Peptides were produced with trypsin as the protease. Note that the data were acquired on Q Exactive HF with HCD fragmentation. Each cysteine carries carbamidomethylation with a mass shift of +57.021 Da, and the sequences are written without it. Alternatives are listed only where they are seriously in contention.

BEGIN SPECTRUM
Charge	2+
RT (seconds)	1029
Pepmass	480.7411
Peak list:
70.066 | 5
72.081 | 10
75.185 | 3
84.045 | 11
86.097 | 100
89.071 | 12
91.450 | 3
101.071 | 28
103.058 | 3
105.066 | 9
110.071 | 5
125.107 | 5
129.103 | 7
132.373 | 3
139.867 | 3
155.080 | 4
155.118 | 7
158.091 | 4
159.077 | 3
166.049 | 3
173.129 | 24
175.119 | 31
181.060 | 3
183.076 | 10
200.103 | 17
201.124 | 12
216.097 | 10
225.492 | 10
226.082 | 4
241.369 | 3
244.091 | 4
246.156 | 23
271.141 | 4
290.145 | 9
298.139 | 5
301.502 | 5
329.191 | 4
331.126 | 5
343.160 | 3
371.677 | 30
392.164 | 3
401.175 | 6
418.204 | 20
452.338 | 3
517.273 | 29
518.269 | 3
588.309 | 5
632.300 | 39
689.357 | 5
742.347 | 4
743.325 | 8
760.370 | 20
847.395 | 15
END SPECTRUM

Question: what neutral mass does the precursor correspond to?
From (m/z − 1.00728) × 2 we get 959.468 Da.

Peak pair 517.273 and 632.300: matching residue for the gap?
The two peaks differ by 115.027; this matches aspartate (D), residue mass 115.027.

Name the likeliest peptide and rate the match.
LSQDVQDR, 99%

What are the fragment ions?
V immonium = 72.081; Q-NH3 immonium = 84.045; L/I immonium = 86.097; Q immonium = 101.071; y1-NH3 = 158.091; a2 = 173.129; y1 = 175.119; b2 = 201.124; int(SQ) = 216.097; int(QD) = 244.091; y2 = 290.145; int(SQD) = 331.126; int(QDV) = 343.160; y6-H2O^2 = 371.677; y3-NH3 = 401.175; y3 = 418.204; y4 = 517.273; y5 = 632.300; y6-H2O = 742.347; y6-NH3 = 743.325; y7 = 847.395

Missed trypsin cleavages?
It has none.

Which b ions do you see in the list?
b2.

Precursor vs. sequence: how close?
The error is +0.4 ppm relative to the theoretical m/z of 480.7409.

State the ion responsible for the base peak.
m/z 86.097 is L/I immonium: the immonium ion of leucine or isoleucine.